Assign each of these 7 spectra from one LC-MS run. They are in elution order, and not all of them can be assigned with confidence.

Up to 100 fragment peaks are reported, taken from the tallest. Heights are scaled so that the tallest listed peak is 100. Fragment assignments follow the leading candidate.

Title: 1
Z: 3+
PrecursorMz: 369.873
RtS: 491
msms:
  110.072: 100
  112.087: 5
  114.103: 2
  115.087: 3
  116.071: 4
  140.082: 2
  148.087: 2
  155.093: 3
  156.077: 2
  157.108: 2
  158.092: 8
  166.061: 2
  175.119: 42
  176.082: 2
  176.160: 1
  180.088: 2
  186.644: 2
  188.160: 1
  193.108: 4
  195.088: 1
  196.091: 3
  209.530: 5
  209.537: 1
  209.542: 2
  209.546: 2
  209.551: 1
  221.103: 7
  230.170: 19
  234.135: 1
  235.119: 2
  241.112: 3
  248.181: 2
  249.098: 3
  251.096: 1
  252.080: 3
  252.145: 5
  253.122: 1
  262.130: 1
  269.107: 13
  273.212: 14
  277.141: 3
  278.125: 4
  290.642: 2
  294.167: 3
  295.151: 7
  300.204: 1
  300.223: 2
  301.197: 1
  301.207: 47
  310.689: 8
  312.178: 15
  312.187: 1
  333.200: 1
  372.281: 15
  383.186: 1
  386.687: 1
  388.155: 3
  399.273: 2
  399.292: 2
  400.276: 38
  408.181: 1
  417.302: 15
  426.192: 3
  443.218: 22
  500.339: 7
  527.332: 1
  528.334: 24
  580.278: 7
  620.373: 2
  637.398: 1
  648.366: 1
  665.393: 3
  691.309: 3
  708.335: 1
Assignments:
H immonium	110.072
R-NH3 immonium	112.087
y1-H2O	157.108
y1-NH3	158.092
y1	175.119
intact tag	230.170
internal HM-CO	241.112
internal HM	269.107
a1	273.212
y4²⁺	290.642
y2-H2O	294.167
y2-NH3	295.151
b1	301.207
y2	312.178
b4²⁺	333.200
a2	372.281
b2	400.276
y3-NH3	426.192
y3	443.218
a3	500.339
b3	528.334
y4	580.278
a4	637.398
b4-NH3	648.366
b4	665.393
y5-NH3	691.309
y5	708.335
Best match: (tmt)-AVQHMHR 0.99
Precursor neutral mass: 1106.597 Da

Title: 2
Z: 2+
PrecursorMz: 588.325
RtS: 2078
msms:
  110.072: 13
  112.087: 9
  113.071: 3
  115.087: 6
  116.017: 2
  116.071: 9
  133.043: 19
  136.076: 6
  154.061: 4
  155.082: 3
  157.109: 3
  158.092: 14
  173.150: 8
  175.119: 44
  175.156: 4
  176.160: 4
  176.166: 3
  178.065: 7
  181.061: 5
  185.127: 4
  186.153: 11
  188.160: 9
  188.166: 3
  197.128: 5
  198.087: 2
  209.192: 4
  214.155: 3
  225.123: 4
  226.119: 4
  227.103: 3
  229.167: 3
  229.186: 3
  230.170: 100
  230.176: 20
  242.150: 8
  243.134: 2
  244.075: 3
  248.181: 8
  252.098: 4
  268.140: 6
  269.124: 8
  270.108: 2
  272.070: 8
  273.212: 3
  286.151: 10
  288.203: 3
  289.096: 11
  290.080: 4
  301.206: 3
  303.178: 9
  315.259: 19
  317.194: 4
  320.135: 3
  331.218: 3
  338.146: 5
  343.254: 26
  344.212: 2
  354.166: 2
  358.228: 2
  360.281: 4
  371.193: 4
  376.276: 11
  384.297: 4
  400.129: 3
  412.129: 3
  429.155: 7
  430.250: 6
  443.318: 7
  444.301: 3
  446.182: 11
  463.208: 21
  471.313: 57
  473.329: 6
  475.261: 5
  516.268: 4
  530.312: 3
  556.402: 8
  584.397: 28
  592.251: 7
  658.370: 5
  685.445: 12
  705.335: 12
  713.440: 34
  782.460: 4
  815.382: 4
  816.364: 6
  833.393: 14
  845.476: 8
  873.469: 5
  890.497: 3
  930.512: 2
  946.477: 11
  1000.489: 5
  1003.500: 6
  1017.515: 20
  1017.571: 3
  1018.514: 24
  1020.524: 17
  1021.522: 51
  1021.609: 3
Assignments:
R-NH3 immonium	112.087
C(cam) immonium	133.043
y1-H2O	157.109
y1-NH3	158.092
y1	175.119
intact tag	230.170
y2-NH3	286.151
y2	303.178
a1	315.259
b1	343.254
internal QLE	371.193
a2	443.318
y3-NH3	446.182
y3	463.208
b2	471.313
a3	556.402
b3	584.397
y4	592.251
a4	685.445
y5	705.335
b4	713.440
y6-H2O	815.382
y6-NH3	816.364
y6	833.393
a5	845.476
b5	873.469
Best match: (tmt)-LQLEC(cam)QR 0.99
Precursor neutral mass: 1174.635 Da

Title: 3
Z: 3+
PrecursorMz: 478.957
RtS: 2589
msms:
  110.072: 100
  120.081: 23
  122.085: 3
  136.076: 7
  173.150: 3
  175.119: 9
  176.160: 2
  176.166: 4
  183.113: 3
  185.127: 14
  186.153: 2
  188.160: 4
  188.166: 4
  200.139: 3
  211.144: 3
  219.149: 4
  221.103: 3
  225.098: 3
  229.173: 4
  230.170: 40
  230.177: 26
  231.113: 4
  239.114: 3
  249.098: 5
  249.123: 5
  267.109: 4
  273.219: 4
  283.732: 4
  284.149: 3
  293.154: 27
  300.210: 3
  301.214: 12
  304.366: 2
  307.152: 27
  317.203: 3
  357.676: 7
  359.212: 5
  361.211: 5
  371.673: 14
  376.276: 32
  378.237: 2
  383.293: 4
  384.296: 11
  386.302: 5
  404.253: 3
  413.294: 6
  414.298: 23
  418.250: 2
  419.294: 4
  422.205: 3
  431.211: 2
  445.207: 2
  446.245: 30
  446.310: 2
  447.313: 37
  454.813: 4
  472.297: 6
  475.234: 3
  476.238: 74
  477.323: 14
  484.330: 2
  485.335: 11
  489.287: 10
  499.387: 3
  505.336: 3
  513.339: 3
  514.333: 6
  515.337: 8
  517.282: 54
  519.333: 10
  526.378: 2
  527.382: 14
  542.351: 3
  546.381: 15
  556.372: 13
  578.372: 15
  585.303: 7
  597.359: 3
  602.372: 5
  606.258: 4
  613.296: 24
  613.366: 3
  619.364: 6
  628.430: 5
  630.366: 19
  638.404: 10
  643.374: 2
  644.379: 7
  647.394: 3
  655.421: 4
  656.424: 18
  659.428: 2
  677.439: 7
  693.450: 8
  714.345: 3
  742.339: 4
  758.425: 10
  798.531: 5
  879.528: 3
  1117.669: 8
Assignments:
intact tag	230.170
b1	317.203
y1	376.276
a2	418.250
b2	446.245
y2	477.323
a3	489.287
b3	517.282
y3	578.372
a4	602.372
b4	630.366
y4-H2O	659.428
y4	677.439
b5	758.425
Best match: (tmt)-SEAIQVTTK(tmt) 0.99
Precursor neutral mass: 1433.849 Da

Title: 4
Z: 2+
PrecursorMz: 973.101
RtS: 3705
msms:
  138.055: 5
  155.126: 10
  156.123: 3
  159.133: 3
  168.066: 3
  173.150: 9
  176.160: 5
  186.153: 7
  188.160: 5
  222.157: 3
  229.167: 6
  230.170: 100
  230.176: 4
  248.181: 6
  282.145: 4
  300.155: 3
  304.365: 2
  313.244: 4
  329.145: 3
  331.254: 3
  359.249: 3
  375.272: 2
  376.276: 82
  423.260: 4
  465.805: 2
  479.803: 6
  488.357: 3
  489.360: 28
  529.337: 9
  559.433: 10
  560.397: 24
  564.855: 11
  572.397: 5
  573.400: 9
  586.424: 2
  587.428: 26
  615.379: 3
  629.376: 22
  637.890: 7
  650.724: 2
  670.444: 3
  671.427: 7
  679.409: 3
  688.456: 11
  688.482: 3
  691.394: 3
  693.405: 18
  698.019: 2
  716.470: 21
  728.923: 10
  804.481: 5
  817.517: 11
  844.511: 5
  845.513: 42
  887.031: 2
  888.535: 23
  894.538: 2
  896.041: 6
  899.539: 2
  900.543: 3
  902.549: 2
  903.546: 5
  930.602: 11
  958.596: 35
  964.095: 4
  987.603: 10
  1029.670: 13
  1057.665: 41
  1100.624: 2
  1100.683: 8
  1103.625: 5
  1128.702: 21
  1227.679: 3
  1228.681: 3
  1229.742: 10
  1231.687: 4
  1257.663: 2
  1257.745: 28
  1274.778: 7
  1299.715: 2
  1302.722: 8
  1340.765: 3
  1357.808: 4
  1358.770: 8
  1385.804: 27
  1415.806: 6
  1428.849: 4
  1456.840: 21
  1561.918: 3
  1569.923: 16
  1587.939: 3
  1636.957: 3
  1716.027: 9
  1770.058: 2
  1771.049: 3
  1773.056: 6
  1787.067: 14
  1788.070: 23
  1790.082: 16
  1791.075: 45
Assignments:
intact tag	230.170
internal VAE-H2O	282.145
internal VAE	300.155
internal AEQ	329.145
y1-NH3	359.249
y1	376.276
y2	489.360
b5²⁺	529.337
a1	559.433
y3	560.397
b6²⁺	564.855
b1	587.428
b7²⁺	629.376
y4-H2O	670.444
y4-NH3	671.427
y4	688.456
a2	688.482
b8²⁺	693.405
b2	716.470
b9²⁺	728.923
a3	817.517
b3	845.513
y6	888.535
a4	930.602
b4	958.596
p-H2O²⁺	964.095
y7	987.603
a5	1029.670
b5	1057.665
y8	1100.683
b6	1128.702
a7	1229.742
b7	1257.745
y10-H2O	1340.765
a8	1357.808
y10	1358.770
b8	1385.804
a9	1428.849
b9	1456.840
b10	1569.923
Best match: (tmt)-K(tmt)EELVAEQALK(tmt) 0.50 / (tmt)-K(tmt)EELVAEQAIK(tmt) 0.50
Leucine and isoleucine cannot be told apart here.
Precursor neutral mass: 1944.187 Da

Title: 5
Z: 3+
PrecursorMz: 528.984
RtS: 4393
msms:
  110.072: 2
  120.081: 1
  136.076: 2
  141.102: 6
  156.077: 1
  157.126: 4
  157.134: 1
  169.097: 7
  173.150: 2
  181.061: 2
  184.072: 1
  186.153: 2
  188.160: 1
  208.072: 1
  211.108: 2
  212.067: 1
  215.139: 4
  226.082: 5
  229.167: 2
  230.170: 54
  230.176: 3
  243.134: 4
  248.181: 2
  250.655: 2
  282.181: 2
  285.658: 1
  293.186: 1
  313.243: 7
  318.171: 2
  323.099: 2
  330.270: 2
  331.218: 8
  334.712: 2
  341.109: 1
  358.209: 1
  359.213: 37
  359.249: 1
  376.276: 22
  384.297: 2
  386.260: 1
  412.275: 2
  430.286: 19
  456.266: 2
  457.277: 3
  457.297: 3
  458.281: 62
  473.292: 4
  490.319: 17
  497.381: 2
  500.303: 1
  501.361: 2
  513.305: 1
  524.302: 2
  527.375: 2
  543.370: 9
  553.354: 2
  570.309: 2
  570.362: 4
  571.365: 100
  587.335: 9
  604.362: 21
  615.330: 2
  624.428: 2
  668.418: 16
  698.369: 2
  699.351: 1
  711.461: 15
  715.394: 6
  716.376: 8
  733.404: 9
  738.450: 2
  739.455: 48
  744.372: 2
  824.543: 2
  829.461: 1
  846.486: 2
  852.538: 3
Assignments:
internal PA-CO	141.102
internal PA	169.097
internal LE-CO	215.139
intact tag	230.170
internal LE	243.134
internal LPA	282.181
a1	331.218
b1	359.213
y1-NH3	359.249
y1	376.276
a2	430.286
b2	458.281
y2-NH3	473.292
y2	490.319
a3	543.370
b3-H2O	553.354
b3	571.365
y3-NH3	587.335
y3	604.362
b4	668.418
a5	711.461
y4-H2O	715.394
y4-NH3	716.376
y4	733.404
b5	739.455
a6	824.543
y5-NH3	829.461
y5	846.486
b6	852.538
Best match: (tmt)-EVLPALENNK(tmt) 0.99
Precursor neutral mass: 1583.930 Da

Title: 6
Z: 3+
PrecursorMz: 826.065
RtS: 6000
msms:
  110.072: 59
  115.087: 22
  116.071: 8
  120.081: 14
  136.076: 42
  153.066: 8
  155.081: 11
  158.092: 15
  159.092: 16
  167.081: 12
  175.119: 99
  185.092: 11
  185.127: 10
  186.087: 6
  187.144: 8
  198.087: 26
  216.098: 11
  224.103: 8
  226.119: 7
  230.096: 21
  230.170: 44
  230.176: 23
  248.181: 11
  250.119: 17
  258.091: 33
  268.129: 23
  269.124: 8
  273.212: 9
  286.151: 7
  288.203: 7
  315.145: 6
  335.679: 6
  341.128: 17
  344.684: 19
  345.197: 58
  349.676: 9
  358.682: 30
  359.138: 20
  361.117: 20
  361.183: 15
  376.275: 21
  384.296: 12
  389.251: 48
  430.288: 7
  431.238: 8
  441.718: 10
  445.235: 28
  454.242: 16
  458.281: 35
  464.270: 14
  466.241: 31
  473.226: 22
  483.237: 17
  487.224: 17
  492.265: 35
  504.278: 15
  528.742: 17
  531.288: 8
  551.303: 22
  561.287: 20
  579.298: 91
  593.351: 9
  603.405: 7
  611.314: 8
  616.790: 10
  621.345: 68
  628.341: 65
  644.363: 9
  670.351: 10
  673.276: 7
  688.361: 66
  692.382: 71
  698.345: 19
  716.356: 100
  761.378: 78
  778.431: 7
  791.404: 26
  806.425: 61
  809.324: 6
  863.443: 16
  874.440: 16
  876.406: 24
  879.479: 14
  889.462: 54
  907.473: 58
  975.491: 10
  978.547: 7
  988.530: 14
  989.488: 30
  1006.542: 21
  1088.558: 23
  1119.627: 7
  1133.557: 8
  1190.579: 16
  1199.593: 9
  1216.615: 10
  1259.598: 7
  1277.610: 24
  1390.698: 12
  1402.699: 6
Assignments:
H immonium	110.072
F immonium	120.081
y1-NH3	158.092
W immonium	159.092
y1	175.119
intact tag	230.170
y2	288.203
internal PC(cam)T-H2O	341.128
b1	345.197
b4-H2O²⁺	349.676
b4²⁺	358.682
internal PC(cam)T	359.138
y3	389.251
a2	464.270
b6²⁺	487.224
b2	492.265
y4	504.278
b7-H2O²⁺	528.742
a3	551.303
b3-H2O	561.287
b3	579.298
internal PC(cam)TWQ	673.276
a4	688.361
b4-H2O	698.345
b4	716.356
y7	761.378
y8	876.406
y9	989.488
y10	1088.558
y11-NH3	1199.593
y11	1216.615
y12	1402.699
Best match: (tmt)-DFSHPC(cam)TWQVLDGAEDTLR 0.99
Precursor neutral mass: 2475.173 Da

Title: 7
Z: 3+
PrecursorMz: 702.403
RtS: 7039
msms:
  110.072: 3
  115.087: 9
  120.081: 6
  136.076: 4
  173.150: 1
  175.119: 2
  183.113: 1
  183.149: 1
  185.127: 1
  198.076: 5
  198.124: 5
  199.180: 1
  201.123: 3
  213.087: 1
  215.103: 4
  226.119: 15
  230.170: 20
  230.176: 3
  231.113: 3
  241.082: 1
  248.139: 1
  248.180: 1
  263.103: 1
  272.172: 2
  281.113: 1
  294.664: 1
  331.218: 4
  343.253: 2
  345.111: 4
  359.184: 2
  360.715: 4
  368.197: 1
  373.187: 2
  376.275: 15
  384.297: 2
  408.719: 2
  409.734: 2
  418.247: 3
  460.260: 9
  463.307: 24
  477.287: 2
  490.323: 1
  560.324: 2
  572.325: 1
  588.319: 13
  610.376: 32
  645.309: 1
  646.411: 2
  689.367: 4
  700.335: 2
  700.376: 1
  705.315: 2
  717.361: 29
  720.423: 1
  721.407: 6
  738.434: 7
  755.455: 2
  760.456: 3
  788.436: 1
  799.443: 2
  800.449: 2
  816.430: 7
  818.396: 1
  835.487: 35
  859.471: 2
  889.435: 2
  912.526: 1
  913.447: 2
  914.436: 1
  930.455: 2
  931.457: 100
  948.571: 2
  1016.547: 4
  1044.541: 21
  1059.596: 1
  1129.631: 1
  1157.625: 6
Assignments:
F immonium	120.081
internal PQ-CO	198.124
internal VD	215.103
internal PQ	226.119
intact tag	230.170
b1	331.218
y4-H2O²⁺	360.715
internal PQF	373.187
y1	376.275
y5-NH3²⁺	409.734
y5²⁺	418.247
b2	460.260
y2	463.307
a3	560.324
b3	588.319
y3	610.376
a4	689.367
b4-NH3	700.335
b4	717.361
y4-H2O	720.423
y4-NH3	721.407
y4	738.434
a5	788.436
b5	816.430
y5	835.487
b6-H2O	913.447
b6-NH3	914.436
b6	931.457
y6	948.571
a7	1016.547
b7	1044.541
a8	1129.631
b8	1157.625
Best match: (tmt)-TEQEVDIILPQFSK(tmt) 0.99
Precursor neutral mass: 2104.187 Da

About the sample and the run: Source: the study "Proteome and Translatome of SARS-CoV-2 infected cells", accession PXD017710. The sample is from Homo sapiens. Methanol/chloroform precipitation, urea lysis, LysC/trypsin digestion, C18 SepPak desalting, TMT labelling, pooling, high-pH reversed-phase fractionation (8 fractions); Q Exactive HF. Sample details: run type: fraction series; material: cells; fraction: 4. Enzymatic digestion was performed using trypsin. Instrument used: Q Exactive HF. Fragmentation used: HCD.